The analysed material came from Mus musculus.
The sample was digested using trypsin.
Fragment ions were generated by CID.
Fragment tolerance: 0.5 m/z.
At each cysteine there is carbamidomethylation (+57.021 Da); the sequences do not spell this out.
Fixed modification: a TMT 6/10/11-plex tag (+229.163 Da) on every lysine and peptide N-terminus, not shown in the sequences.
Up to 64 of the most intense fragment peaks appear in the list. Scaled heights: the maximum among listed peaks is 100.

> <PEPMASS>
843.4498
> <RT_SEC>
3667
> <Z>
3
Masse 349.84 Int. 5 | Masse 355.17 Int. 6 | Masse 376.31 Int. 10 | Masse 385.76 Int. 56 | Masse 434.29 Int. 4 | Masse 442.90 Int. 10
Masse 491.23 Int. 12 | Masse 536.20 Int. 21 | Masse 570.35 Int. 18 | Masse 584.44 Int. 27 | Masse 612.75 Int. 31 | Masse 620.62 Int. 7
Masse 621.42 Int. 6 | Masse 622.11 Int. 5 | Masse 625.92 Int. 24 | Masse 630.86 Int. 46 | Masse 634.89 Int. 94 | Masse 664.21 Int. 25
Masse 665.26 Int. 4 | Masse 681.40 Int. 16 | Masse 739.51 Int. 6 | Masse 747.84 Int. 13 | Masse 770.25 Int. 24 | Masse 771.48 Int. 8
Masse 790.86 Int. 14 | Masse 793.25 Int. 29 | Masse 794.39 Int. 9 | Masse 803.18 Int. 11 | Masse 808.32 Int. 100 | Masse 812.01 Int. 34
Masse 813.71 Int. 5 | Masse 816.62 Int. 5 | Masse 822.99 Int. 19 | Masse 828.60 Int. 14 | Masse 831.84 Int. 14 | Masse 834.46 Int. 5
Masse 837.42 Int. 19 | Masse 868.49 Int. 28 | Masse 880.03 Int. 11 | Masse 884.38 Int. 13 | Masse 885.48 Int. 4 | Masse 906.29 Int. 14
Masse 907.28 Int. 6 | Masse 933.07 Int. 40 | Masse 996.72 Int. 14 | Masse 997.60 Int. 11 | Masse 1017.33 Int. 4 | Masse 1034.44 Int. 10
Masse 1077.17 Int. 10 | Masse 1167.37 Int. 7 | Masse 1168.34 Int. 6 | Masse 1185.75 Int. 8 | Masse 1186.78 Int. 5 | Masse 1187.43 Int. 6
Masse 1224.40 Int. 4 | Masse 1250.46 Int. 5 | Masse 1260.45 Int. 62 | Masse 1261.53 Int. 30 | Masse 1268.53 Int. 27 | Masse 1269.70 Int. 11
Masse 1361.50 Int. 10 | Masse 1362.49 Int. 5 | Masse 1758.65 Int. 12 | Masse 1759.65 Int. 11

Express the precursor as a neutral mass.
2527.328 Da, found by subtracting 1.00728 from the m/z and multiplying the difference by 3.

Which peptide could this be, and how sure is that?
* RVIGDNPWTPEQLEQCK (high)

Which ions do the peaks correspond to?
b(5)^2	385.76
b(6)^2	442.90
b(7)^2	491.23
y(2)	536.20
a(3)	570.35
b(8)^2	584.44
b(9)-H2O^2	625.92
y(8)^2	630.86
b(9)^2	634.89
y(3)	664.21
y(3) 13C	665.26
y(9)^2	681.40
b(11)^2	747.84
b(5)	770.25
y(4)	793.25
y(4) 13C	794.39
b(12)^2	812.01
y(11)-H2O^2	813.71
y(11)^2	822.99
parent-H2O^3	837.42
b(13)^2	868.49
y(12)^2	880.03
b(6)	884.38
b(6) 13C	885.48
y(5)	906.29
y(5) 13C	907.28
b(14)^2	933.07
b(15)^2	996.72
y(6)-NH3	1017.33
y(6)	1034.44
b(16)^2	1077.17
b(8)	1167.37
b(8) 13C	1168.34
b(9)-H2O	1250.46
y(8)	1260.45
y(8) 13C	1261.53
b(9)	1268.53
b(9) 13C	1269.70
y(9)	1361.50
y(9) 13C	1362.49
y(12)	1758.65
y(12) 13C	1759.65

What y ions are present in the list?
y2, y3, y4, y5, y6, y8, y9, y11 and y12.

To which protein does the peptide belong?
Proteasome adapter and scaffold protein ECM29 (Ecpas, Q6PDI5), residues 223 to 239.

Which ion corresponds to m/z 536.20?
For m/z 536.20, the assignment is y(2): the last 2 residues (CK), charge 1+.